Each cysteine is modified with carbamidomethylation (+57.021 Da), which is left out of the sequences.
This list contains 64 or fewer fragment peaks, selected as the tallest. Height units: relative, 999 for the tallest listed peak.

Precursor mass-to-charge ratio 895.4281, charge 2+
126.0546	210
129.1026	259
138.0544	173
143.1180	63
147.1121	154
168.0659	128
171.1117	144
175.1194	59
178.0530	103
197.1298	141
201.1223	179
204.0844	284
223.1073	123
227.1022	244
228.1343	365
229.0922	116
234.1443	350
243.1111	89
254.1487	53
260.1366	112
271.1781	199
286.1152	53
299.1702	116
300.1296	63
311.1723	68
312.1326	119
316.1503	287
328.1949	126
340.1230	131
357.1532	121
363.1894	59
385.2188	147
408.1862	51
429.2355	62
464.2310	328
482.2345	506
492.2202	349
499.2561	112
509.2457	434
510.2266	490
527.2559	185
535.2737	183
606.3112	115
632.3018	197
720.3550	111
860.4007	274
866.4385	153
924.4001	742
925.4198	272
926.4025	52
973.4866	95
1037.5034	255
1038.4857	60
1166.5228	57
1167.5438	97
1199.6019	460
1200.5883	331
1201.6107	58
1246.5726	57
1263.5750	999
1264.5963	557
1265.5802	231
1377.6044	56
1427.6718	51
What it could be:
- GLGAGGNPEIGM(+15.99)NAATESK: 0.99
Elemental formula: C72H120N22O29S; Error: +5.8 ppm; Bonds covered: 15 of 18; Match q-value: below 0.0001; Precursor neutral mass: 1788.842 Da
Marked peaks:
147.1121: y1
234.1443: y2
363.1894: y3
464.2310: y4
535.2737: y5
606.3112: y6
720.3550: y7
924.4001: y9
1037.5034: y10
1166.5228: y11
1263.5750: y12
632.3018: y12(2+)
1377.6044: y13
171.1117: b2
228.1343: b3
299.1702: b4
527.2559: b7
866.4385: b10
1427.6718: b16
129.1026: y1-18
973.4866: y10-64
1246.5726: y12-17
509.2457: b7-18
510.2266: b7-17
143.1180: a2
271.1781: a4
227.1022: internal-PE
229.0922: internal-GGN
300.1296: internal-AGGN

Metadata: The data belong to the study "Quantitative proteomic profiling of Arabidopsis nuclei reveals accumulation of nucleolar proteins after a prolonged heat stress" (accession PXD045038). The sample is from Arabidopsis thaliana. The sample: strain: Col-0; material: seedling nuclei; time: 15-day-old seedlings; medium: MS medium with 1% sucrose; extract: nuclear protein extract. The digesting enzyme was trypsin. Recorded on Q Exactive Plus.